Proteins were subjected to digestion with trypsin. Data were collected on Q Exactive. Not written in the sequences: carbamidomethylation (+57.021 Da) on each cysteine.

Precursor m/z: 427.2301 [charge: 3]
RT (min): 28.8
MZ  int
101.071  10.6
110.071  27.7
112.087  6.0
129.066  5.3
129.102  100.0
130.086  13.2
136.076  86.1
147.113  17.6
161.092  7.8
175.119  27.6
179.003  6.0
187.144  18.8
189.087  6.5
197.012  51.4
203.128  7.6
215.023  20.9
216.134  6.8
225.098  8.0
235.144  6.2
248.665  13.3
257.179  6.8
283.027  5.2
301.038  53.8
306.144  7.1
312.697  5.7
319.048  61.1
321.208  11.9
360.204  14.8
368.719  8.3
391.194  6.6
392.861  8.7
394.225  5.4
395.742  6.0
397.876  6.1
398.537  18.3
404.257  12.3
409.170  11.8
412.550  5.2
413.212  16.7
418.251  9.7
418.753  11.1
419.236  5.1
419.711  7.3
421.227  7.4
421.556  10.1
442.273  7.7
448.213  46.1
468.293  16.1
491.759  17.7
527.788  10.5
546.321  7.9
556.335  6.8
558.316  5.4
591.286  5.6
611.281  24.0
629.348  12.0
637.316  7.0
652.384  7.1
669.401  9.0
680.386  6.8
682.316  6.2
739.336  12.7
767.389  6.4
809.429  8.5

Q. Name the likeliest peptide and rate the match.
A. KGKGAVGAYGSER
Conf.: high, 99%
Not ruled out: none in contention

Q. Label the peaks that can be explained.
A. 175.119 = y1 | 391.194 = y3 | 448.213 = y4 | 611.281 = y5 | 306.144 = y5++ | 682.316 = y6 | 739.336 = y7 | 419.711 = y8++ | 442.273 = b5 | 669.401 = b8 | 652.384 = b8-NH3 | 421.227 = precursor-H2O+++ | 421.556 = precursor-NH3+++ | 112.087 = immonium R-NH3 | 136.076 = immonium Y

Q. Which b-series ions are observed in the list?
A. b5 and b8.

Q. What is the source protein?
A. Tuftelin-interacting protein 11 (TFIP11, Q9UBB9, Homo sapiens), residues 185 to 197 (shared; other genes: 1).

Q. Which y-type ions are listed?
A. y1, y3, y4, y5, y6, y7 and y8.